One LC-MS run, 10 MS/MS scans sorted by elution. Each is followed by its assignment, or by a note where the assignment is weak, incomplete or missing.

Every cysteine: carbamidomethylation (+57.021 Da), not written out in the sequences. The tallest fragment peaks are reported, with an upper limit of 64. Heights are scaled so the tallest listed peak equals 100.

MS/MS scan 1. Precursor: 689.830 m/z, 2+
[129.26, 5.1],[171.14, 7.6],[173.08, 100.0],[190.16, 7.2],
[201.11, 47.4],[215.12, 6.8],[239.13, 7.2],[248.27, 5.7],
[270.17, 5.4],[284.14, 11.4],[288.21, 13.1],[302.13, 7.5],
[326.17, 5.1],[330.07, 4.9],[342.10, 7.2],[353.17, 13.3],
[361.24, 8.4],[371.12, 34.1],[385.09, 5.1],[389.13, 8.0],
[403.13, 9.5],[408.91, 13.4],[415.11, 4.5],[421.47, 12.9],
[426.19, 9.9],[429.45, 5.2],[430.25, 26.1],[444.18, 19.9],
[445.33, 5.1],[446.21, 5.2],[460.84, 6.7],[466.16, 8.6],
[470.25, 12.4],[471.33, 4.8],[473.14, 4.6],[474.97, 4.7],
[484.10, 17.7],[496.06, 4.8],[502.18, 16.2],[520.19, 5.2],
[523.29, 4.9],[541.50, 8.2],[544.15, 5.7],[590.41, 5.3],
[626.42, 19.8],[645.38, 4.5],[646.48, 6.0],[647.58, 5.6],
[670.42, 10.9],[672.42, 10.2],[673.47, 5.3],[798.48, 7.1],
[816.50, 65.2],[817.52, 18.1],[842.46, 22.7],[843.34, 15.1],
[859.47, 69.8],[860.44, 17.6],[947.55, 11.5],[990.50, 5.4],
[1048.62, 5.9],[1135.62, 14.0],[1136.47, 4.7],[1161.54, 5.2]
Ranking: not identified

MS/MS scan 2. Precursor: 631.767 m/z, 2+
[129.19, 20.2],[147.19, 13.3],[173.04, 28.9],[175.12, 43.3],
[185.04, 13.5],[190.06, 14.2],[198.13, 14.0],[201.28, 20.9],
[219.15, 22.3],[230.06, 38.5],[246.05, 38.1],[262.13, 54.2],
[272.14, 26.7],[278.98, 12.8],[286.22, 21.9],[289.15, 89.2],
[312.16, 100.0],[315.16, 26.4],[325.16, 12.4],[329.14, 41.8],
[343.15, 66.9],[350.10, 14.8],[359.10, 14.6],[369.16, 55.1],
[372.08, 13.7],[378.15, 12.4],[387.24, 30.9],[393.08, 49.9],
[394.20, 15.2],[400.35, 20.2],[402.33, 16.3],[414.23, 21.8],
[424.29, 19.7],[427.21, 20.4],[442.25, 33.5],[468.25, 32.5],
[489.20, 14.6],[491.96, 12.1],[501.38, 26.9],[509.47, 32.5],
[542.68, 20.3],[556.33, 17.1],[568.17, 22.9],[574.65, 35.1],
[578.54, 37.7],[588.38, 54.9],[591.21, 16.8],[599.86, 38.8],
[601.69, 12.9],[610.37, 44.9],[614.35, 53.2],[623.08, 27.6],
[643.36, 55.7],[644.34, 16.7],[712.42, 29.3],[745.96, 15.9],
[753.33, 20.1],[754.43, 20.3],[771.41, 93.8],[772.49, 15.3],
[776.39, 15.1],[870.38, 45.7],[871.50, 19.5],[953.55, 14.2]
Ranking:
1) [Carbamyl]-AMM[Oxidation]VQSEDHR - toss-up, 60%
2) [Carbamyl]-AM[Oxidation]MVQSEDHR - long shot, 30%
Annotated peaks, taking the likeliest candidate: 175.12 [y_1+] | 312.16 [y_2+] | 427.21 [y_3+] | 556.33 [y_4+] | 643.36 [y_5+] | 771.41 [y_6+] | 870.38 [y_7+] | 509.47 [y_8++] | 574.65 [y_9++] | 246.05 [b_2+] | 393.08 [b_3+] | 753.33 [y_6-H2O+] | 394.20 [b_3+ isotope] | 644.34 [y_5+ isotope] | 772.49 [y_6+ isotope] | 871.50 [y_7+ isotope]

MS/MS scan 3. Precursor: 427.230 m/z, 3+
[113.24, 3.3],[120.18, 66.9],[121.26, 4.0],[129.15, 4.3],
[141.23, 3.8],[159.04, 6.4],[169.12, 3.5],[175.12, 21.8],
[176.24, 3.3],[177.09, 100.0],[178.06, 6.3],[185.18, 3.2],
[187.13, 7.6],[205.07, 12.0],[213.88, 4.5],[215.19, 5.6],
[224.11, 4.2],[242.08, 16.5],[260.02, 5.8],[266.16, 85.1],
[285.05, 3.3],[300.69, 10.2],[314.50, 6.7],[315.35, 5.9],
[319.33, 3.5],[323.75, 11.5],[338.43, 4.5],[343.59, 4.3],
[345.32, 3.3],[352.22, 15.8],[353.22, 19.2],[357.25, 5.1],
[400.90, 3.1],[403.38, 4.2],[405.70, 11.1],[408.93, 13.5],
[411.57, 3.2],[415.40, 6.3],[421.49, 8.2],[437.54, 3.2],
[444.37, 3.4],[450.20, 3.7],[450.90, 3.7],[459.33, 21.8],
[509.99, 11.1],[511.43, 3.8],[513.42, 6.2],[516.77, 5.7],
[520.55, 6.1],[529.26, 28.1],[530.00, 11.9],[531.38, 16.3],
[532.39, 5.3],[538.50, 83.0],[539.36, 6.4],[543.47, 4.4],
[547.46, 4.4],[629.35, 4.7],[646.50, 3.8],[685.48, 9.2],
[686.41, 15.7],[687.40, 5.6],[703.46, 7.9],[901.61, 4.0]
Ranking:
1) GFGTTLGN[Deamidated]SLRR - near certain, 99%
Annotated peaks: 175.12 [y_1+] | 444.37 [y_3+] | 531.38 [y_4+] | 266.16 [y_4++] | 646.50 [y_5+] | 323.75 [y_5++] | 703.46 [y_6+] | 352.22 [y_6++] | 408.93 [y_7++] | 459.33 [y_8++] | 509.99 [y_9++] | 538.50 [y_10++] | 205.07 [b_2+] | 513.42 [y_4-H2O+] | 685.48 [y_6-H2O+] | 686.41 [y_6-NH3+] | 529.26 [y_10-H2O++] | 187.13 [b_2-H2O+] | 177.09 [a_2+] | 421.49 [parent-H2O+++] | 120.18 [F immonium] | 532.39 [y_4+ isotope] | 687.40 [y_6-NH3+ isotope]

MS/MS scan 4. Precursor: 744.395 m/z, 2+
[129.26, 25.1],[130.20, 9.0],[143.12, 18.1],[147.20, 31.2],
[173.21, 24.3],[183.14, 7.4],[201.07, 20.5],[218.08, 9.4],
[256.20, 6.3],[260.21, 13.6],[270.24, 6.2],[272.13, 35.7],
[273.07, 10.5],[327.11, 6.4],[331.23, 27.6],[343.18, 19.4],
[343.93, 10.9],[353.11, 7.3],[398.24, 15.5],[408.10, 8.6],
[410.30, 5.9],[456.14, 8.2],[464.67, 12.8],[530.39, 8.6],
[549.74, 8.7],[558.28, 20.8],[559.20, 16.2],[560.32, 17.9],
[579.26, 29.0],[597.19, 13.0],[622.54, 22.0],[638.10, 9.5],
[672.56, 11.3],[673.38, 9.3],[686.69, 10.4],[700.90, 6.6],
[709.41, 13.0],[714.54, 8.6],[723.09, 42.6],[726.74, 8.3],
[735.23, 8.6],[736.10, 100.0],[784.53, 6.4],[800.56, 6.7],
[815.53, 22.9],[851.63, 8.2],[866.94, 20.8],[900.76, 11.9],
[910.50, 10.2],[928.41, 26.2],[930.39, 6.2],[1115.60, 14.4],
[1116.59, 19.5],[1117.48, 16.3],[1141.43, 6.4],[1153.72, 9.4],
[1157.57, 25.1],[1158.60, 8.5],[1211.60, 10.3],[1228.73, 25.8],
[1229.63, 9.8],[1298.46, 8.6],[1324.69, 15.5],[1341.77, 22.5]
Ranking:
1) [Carbamyl]-RATSVQEINDAIK - toss-up, 60%
Annotated peaks: 147.20 [y_1+] | 260.21 [y_2+] | 331.23 [y_3+] | 560.32 [y_5+] | 930.39 [y_8+] | 1116.59 [y_10+] | 558.28 [b_5+] | 815.53 [b_7+] | 928.41 [b_8+] | 1157.57 [b_10+] | 1228.73 [b_11+] | 1341.77 [b_12+] | 129.26 [y_1-H2O+] | 784.53 [y_7-H2O+] | 910.50 [b_8-H2O+] | 1211.60 [b_11-NH3+] | 1324.69 [b_12-NH3+] | 530.39 [a_5+] | 735.23 [parent-H2O++] | 1117.48 [y_10+ isotope] | 1158.60 [b_10+ isotope] | 1229.63 [b_11+ isotope]

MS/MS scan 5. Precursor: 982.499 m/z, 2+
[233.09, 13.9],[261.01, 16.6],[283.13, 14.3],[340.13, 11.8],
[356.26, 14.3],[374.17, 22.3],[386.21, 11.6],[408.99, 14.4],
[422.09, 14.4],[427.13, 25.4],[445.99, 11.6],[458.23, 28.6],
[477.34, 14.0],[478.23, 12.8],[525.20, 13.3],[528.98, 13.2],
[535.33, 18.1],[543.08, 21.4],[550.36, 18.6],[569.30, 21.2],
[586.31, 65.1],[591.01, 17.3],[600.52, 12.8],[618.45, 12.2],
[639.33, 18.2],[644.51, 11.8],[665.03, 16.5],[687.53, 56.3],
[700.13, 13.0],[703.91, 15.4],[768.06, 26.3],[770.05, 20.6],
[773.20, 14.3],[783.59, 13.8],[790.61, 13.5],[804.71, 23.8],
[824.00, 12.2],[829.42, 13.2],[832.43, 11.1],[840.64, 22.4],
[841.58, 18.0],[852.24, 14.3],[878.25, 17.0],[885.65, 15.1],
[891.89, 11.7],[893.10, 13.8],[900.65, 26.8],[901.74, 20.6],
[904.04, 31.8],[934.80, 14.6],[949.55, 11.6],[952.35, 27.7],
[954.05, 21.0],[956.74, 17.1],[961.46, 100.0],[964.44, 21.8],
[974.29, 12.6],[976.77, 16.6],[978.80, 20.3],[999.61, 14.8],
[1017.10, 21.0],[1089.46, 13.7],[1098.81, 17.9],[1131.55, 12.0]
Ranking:
1) EMIAYGSNVVGGVTPGKGGK[Carbamyl] - long shot, 30%
2) EMIAYGSNVVGGVTPGK[Carbamyl]GGK - long shot, 10%
Annotated peaks, taking the likeliest candidate: 586.31 [y_6+] | 687.53 [y_7+] | 900.65 [y_10+] | 999.61 [y_11+] | 1098.81 [y_12+] | 374.17 [b_3+] | 356.26 [b_3-H2O+] | 233.09 [a_2+]

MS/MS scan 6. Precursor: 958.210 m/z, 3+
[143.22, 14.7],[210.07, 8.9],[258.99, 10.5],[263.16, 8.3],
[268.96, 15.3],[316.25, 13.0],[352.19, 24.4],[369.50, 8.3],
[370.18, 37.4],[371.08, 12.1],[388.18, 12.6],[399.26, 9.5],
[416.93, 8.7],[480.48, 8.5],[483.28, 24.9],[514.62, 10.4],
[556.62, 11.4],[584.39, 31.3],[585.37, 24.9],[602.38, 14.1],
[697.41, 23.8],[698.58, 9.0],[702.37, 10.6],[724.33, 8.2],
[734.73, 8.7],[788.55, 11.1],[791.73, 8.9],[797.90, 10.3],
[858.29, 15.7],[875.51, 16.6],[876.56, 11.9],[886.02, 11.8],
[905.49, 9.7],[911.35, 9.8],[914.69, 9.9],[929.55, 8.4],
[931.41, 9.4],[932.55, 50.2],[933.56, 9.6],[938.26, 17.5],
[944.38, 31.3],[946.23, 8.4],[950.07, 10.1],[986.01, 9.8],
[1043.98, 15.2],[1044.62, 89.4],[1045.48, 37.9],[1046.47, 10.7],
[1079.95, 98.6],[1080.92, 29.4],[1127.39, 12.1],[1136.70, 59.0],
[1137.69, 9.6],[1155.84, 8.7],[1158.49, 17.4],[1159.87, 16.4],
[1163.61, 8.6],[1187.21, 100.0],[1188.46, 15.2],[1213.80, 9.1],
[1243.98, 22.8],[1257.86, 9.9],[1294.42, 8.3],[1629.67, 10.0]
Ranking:
1) [Carbamyl]-VGSTLTIAPYVVKDKVIIGSSGAELGVR - toss-up, 40%
Annotated peaks: 788.55 [y_8+] | 875.51 [y_9+] | 932.55 [y_10+] | 1158.49 [y_12+] | 1257.86 [y_13+] | 1043.98 [y_20++] | 1079.95 [y_21++] | 791.73 [y_23+++] | 143.22 [b_1+] | 388.18 [b_4+] | 602.38 [b_6+] | 858.29 [b_16++] | 370.18 [b_4-H2O+] | 483.28 [b_5-H2O+] | 584.39 [b_6-H2O+] | 697.41 [b_7-H2O+] | 371.08 [b_4-H2O+ isotope] | 698.58 [b_7-H2O+ isotope] | 876.56 [y_9+ isotope] | 933.56 [y_10+ isotope]

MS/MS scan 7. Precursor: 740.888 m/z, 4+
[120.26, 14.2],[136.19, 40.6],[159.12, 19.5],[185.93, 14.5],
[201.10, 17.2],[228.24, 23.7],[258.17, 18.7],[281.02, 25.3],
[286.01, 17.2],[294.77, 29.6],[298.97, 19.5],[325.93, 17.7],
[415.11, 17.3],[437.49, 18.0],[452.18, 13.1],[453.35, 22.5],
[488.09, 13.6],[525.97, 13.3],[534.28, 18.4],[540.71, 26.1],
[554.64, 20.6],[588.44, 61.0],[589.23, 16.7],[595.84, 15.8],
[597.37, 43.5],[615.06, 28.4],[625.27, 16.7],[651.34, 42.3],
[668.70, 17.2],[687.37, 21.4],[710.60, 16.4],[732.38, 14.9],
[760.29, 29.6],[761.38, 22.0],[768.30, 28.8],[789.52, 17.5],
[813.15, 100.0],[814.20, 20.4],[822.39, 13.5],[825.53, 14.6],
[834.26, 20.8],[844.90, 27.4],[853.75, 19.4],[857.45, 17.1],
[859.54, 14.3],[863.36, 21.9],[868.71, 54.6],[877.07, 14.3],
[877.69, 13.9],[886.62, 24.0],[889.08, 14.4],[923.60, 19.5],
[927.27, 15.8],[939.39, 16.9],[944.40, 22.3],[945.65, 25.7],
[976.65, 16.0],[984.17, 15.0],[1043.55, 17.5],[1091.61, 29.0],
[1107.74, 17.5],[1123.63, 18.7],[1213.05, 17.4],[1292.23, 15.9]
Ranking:
1) WVSLHGISLNVEPDLAHFSGIVPCGVR as its M+1 isotope - near certain, 99%
Annotated peaks: 588.44 [y_5+] | 294.77 [y_5++] | 687.37 [y_6+] | 857.45 [y_8+] | 944.40 [y_9+] | 1091.61 [y_10+] | 615.06 [y_11++] | 813.15 [y_15++] | 877.69 [y_16++] | 927.27 [y_17++] | 984.17 [y_18++] | 1107.74 [b_10+] | 668.70 [b_12++] | 868.71 [y_16-H2O++] | 258.17 [a_2+] | 120.26 [F immonium] | 159.12 [W immonium]

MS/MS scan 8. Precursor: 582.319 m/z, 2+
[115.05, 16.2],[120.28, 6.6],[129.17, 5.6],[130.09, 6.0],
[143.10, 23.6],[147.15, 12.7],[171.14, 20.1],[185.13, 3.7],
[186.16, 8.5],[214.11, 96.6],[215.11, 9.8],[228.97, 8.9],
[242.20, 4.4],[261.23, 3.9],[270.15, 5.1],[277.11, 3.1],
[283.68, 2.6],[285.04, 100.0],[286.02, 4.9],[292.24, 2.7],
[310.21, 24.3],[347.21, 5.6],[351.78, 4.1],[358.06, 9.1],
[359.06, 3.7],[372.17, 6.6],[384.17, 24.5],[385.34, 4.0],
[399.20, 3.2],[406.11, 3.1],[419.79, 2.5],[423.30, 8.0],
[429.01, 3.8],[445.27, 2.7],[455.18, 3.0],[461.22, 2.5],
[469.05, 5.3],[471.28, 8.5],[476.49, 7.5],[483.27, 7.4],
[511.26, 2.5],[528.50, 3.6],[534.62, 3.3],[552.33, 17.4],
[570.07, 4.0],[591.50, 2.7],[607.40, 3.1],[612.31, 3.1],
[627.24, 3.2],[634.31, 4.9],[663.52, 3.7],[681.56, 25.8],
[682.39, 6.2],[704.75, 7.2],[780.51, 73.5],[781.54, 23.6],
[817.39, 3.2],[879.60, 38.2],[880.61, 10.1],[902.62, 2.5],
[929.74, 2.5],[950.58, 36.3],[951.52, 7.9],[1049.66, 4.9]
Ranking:
1) [Carbamyl]-AVAVVEELYK - very likely, 90%
Annotated peaks: 147.15 [y_1+] | 310.21 [y_2+] | 423.30 [y_3+] | 552.33 [y_4+] | 681.56 [y_5+] | 780.51 [y_6+] | 879.60 [y_7+] | 950.58 [y_8+] | 1049.66 [y_9+] | 115.05 [b_1+] | 214.11 [b_2+] | 285.04 [b_3+] | 384.17 [b_4+] | 483.27 [b_5+] | 612.31 [b_6+] | 129.17 [y_1-H2O+] | 130.09 [y_1-NH3+] | 292.24 [y_2-H2O+] | 186.16 [a_2+] | 385.34 [b_4+ isotope] | 682.39 [y_5+ isotope] | 781.54 [y_6+ isotope] | 880.61 [y_7+ isotope] | 951.52 [y_8+ isotope]

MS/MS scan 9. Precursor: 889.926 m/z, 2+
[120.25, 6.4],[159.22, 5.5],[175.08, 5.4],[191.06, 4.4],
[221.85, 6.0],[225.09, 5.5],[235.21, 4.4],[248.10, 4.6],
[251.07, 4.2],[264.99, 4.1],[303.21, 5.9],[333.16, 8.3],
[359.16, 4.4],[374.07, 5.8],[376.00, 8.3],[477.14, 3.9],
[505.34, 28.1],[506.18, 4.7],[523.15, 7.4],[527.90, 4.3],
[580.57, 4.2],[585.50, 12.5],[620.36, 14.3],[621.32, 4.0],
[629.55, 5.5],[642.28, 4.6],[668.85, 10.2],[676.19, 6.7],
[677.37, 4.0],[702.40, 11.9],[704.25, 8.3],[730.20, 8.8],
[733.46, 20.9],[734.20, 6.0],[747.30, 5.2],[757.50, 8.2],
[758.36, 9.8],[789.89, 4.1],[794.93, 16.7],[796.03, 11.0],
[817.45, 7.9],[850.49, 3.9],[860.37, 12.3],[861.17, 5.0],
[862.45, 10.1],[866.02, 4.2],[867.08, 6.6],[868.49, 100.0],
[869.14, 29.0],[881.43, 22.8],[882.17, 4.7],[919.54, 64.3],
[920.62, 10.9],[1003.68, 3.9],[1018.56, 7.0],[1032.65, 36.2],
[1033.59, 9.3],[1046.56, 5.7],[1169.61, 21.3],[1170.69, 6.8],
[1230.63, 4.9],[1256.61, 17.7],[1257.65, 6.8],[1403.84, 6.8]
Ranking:
1) [Carbamyl]-FGQFSHLWIDMAQR - very likely, 85%
Annotated peaks: 175.08 [y_1+] | 303.21 [y_2+] | 620.36 [y_5+] | 733.46 [y_6+] | 919.54 [y_7+] | 1032.65 [y_8+] | 1169.61 [y_9+] | 585.50 [y_9++] | 1403.84 [y_11+] | 702.40 [y_11++] | 794.93 [y_13++] | 191.06 [b_1+] | 248.10 [b_2+] | 747.30 [b_6+] | 860.37 [b_7+] | 1046.56 [b_8+] | 757.50 [y_12-H2O++] | 359.16 [b_3-NH3+] | 1018.56 [a_8+] | 505.34 [y_4+ or b_4-H2O+] | 1256.61 [y_10+ or b_10-H2O+] | 120.25 [F immonium] | 159.22 [W immonium] | 621.32 [y_5+ isotope] | 920.62 [y_7+ isotope] | 1033.59 [y_8+ isotope] | 1170.69 [y_9+ isotope]

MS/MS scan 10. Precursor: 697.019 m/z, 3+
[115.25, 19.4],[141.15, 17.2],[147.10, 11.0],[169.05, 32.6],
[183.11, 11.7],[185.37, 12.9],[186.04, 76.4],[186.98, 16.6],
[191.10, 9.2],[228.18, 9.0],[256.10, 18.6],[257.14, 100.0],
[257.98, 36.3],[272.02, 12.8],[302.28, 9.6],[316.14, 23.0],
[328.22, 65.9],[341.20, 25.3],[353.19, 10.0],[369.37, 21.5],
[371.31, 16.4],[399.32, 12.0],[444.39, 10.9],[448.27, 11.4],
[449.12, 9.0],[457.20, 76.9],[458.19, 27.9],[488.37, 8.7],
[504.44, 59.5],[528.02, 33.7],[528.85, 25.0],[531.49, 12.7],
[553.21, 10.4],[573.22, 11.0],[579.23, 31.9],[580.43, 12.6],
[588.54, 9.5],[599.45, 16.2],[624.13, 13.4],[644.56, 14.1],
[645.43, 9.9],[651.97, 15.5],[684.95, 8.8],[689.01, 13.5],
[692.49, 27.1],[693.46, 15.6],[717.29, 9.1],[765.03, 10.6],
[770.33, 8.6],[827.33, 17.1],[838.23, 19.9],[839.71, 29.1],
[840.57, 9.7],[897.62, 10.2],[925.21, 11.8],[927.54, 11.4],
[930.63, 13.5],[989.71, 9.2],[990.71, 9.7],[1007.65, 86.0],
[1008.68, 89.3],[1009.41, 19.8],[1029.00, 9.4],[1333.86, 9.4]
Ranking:
1) [Carbamyl]-AAAAEAADPSALPAFLMTATR - very likely, 90%
Annotated peaks: 448.27 [y_4+] | 579.23 [y_5+] | 692.49 [y_6+] | 839.71 [y_7+] | 1007.65 [y_9+] | 504.44 [y_9++] | 115.25 [b_1+] | 186.04 [b_2+] | 257.14 [b_3+] | 328.22 [b_4+] | 457.20 [b_5+] | 528.02 [b_6+] | 599.45 [b_7+] | 458.19 [b_5+ isotope] | 580.43 [y_5+ isotope] | 693.46 [y_6+ isotope] | 840.57 [y_7+ isotope]

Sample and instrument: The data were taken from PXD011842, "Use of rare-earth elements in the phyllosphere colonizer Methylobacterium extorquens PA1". The sample was obtained from Methylorubrum extorquens PA1. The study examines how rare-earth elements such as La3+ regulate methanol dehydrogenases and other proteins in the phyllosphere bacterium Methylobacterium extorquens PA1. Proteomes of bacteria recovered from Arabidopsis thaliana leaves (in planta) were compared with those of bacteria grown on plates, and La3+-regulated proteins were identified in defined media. Recorded for this sample: strain: PA1; material: bacterial cells. Digestion of the proteins employed trypsin. Fragmentation by HCD; spectra measured on Orbitrap Fusion. Low-resolution MS/MS; allow 0.5 m/z on fragment masses.